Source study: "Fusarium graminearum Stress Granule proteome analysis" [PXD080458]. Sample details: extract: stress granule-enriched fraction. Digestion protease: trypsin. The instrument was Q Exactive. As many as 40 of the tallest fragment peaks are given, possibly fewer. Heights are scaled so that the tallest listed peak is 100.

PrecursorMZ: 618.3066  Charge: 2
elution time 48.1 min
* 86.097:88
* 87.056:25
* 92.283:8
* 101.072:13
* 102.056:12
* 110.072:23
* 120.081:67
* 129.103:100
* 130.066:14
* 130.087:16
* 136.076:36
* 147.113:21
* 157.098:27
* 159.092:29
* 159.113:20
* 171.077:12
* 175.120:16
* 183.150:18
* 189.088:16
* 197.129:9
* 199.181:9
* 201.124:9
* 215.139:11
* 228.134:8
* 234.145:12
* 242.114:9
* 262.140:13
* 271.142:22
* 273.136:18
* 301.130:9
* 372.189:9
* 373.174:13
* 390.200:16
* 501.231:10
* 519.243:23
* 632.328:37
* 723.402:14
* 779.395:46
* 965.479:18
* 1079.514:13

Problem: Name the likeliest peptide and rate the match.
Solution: GVNWFLEQDK, probability 0.99

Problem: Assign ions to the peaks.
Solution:
ion	m/z
Imm-L/I	86.10
Imm-N	87.06
Imm-Q	101.07
Imm-E	102.06
Imm-F	120.08
a2	129.10
y1-NH3	130.09
y1	147.11
b2	157.10
Imm-W	159.09
y2	262.14
b3	271.14
internal-NW-CO	273.14
internal-NW	301.13
y3-H2O	372.19
y3-NH3	373.17
y3	390.20
y4-H2O	501.23
y4	519.24
y5	632.33
y6	779.40
y7	965.48
y8	1079.51

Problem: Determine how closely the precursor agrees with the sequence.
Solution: The mass error is +0.3 ppm, as the calculated m/z is 618.3064.